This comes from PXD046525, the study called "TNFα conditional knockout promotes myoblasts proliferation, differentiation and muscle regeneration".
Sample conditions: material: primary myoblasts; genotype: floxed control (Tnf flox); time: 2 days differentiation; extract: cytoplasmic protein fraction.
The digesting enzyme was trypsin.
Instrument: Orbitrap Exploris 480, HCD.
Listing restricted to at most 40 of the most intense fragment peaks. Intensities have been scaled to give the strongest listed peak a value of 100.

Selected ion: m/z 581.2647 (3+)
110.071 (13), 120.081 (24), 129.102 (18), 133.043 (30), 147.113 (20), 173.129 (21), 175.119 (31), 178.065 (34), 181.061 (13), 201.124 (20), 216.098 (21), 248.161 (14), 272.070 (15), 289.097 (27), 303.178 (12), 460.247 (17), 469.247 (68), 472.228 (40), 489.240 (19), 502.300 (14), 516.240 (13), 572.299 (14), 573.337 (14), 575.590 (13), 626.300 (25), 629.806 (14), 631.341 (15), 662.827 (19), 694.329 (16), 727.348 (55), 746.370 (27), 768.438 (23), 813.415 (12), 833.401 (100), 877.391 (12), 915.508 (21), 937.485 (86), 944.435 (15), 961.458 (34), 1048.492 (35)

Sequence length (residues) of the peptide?
15 amino acid residues.

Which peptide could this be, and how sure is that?
C[+57.0215]QEGC[+57.0215]GLPLTHGEQR
Match confidence: 99%

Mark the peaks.
y8 = 937.485, y8++ = 469.247, y6 = 727.348, y1 = 175.119, a1 = 133.043, b2 = 289.097, y5 = 626.300, y12++ = 662.827, y4 = 489.240, b2-NH3 = 272.070, immonium H = 110.071, precursor-NH3+++ = 575.590, y2 = 303.178
Probably co-isolated: LSQSDEDVIR (2+), giving b2 = 201.124, y4 = 502.300, y5 = 631.341, y6 = 746.370, y7 = 833.401, y8 = 961.458, y9 = 1048.492